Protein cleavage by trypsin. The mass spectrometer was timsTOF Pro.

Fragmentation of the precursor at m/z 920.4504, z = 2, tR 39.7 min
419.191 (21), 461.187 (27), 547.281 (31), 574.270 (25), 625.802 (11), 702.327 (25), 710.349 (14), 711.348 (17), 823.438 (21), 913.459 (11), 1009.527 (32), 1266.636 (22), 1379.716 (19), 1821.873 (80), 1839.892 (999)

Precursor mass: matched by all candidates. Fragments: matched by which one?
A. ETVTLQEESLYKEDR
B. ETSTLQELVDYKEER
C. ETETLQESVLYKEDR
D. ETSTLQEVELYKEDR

Choice C, ETETLQESVLYKEDR. Match counts for b and y ions: 5 for A, 0 for B, 11 for C and 5 for D.

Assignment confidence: very high
Peak assignments: {"y3": 419.191, "y4": 547.281, "y5": 710.349, "y6": 823.438, "y8": 1009.527, "y10": 1266.636, "y11": 1379.716, "b4": 461.187, "b5": 574.270, "b6": 702.327, "b12(2+)": 711.348, "p": 1839.892}